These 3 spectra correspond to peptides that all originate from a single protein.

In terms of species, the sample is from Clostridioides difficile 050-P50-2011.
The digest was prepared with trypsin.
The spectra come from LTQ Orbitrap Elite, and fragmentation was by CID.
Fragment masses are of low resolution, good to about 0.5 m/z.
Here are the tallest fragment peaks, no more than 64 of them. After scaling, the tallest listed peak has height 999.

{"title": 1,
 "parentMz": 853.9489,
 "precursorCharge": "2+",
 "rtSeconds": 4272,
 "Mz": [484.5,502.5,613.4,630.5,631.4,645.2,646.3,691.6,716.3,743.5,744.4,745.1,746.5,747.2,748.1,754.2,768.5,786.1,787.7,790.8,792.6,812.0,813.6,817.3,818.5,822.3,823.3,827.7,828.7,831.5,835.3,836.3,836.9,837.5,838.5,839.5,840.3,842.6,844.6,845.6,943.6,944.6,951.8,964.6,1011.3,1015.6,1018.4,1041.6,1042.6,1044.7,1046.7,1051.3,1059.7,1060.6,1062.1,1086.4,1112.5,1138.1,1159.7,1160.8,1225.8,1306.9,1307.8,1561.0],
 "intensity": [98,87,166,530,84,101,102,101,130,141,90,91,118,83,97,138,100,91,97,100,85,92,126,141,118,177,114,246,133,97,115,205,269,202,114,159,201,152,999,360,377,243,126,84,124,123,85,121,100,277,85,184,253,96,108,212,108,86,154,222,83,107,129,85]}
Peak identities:
630.5: y5
743.5: y6 +I
844.6: y7 +T
943.6: y8 +V
1044.7: y9 +T
1159.7: y10 +D
754.2: y13^2 +SLM[Oxidation]
818.5: y14^2 +E
1561.0: b14
613.4: y5-NH3
645.2: b6-H2O
631.4: y5 iso1
845.6: y7 iso1
944.6: y8 iso1
Putative peptide: AESLM[Oxidation]DTVTIQELIK, probability 99%

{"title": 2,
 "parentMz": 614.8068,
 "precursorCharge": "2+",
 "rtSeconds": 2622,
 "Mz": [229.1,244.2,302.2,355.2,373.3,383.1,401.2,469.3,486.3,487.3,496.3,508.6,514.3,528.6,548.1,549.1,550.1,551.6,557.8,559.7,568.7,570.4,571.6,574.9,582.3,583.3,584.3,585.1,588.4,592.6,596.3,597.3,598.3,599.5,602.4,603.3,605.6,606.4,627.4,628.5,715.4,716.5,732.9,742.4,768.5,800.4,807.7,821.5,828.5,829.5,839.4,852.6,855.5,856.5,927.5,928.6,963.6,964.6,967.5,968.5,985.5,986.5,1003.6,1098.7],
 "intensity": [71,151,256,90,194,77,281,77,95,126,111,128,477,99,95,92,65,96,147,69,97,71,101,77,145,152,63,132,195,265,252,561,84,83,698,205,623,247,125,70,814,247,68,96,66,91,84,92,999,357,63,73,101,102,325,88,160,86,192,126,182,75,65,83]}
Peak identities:
244.2: y2 +PK
373.3: y3 +E
487.3: y4 +N
602.4: y5 +D
715.4: y6 +L
828.5: y7 +L
927.5: y8 +V
302.2: b3 +DGE
401.2: b4 +V
514.3: b5 +L
627.4: b6 +L
742.4: b7 +D
856.5: b8 +N
985.5: b9 +E
355.2: y3-H2O
469.3: y4-H2O
383.1: b4-H2O
496.3: b5-H2O
839.4: b8-NH3
967.5: b9-H2O
486.3: a5
605.6: p-H2O^2
603.3: y5 iso1
716.5: y6 iso1
829.5: y7 iso1
928.6: y8 iso1
986.5: b9 iso1
Putative peptide: DGEVLLDNEPK, probability 99%

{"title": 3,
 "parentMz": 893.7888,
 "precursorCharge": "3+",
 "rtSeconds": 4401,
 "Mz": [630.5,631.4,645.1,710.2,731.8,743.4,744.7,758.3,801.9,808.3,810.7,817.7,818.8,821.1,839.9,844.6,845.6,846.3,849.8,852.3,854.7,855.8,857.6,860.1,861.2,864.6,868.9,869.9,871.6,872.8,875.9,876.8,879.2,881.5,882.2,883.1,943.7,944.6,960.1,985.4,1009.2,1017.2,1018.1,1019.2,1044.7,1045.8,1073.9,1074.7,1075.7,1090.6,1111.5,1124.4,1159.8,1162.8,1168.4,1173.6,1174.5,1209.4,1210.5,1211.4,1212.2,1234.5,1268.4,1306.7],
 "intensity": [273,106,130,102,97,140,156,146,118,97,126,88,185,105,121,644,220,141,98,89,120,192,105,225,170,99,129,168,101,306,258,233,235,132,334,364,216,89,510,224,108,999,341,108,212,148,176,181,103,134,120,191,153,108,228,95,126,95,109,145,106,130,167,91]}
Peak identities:
630.5: y5
844.6: y7 +TI
943.7: y8 +V
1044.7: y9 +T
1159.8: y10 +D
1306.7: y11 +M[Oxidation]
1168.4: y21^2
1173.6: b12
868.9: b17^2
960.1: b19-H2O^2
818.8: y14^2 or b16^2
631.4: y5 iso1
845.6: y7 iso1
944.6: y8 iso1
1045.8: y9 iso1
Putative peptide: VSASNDAAEKAESLM[Oxidation]DTVTIQELIK, probability 99%

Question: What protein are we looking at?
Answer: UPF0597 protein CD630_32320 (CD630_32320, Q17ZX7).

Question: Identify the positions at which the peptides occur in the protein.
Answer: DGEVLLDNEPK (144-154), VSASNDAAEKAESLMDTVTIQELIK (155-179), AESLMDTVTIQELIK (165-179).

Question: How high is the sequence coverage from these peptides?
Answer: 8% coverage, from 36 of 427 residues.